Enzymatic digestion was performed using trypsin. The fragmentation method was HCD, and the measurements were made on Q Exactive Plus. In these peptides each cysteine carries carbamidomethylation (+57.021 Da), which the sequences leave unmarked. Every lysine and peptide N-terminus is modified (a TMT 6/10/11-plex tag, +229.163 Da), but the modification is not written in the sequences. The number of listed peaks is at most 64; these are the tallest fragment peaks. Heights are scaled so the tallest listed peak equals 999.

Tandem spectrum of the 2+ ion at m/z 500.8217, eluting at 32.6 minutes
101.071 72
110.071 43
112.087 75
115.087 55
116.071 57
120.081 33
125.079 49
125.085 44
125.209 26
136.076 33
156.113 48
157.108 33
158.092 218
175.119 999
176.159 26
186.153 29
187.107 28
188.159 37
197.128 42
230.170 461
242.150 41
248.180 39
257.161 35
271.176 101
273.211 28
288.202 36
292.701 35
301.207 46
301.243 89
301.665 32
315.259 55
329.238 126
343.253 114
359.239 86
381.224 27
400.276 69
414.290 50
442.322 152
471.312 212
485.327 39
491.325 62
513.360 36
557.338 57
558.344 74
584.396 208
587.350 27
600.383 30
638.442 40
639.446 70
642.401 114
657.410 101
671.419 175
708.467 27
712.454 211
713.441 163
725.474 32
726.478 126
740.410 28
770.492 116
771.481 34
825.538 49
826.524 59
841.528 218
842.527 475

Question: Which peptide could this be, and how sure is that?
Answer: ALVEALR - 0.98

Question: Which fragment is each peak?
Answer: 112.087 is Imm-R-NH3, 157.108 is y1-H2O, 158.092 is y1-NH3, 175.119 is y1, 230.170 is intact tag, 271.176 is y2-NH3, 273.211 is a1, 288.202 is y2, 301.207 is b1, 359.239 is y3, 414.290 is b2, 513.360 is b3, 587.350 is y5, 642.401 is b4, 713.441 is b5, 826.524 is b6
Probable co-eluting peptide: VAALQLR, 2+, precursor 500.33. Ions: 400.276 is b2, 471.312 is b3, 584.396 is b4, 600.383 is y5, 671.419 is y6, 712.454 is b5, 825.538 is b6